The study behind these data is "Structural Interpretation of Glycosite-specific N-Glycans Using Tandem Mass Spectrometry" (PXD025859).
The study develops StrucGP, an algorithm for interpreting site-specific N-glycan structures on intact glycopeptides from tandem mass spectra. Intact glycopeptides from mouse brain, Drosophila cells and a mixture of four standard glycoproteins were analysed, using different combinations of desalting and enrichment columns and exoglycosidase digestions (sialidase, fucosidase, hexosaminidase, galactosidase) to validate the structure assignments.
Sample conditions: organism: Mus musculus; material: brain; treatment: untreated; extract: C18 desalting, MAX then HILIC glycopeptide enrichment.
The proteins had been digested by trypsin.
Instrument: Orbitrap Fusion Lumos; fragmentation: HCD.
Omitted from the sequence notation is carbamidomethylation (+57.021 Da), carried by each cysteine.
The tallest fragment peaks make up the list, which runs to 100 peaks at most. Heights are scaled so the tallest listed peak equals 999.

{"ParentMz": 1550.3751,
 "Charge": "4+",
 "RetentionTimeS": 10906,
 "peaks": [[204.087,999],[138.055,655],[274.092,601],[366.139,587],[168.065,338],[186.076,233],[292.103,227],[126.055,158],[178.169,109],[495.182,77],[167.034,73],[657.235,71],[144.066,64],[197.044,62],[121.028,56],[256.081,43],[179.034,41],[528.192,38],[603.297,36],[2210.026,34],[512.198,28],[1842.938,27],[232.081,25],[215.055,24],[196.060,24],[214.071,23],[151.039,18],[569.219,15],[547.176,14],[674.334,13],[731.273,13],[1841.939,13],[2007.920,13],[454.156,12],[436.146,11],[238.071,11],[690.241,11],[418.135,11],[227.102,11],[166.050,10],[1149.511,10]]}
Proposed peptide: unknown
Neutral mass: 6197.471 Da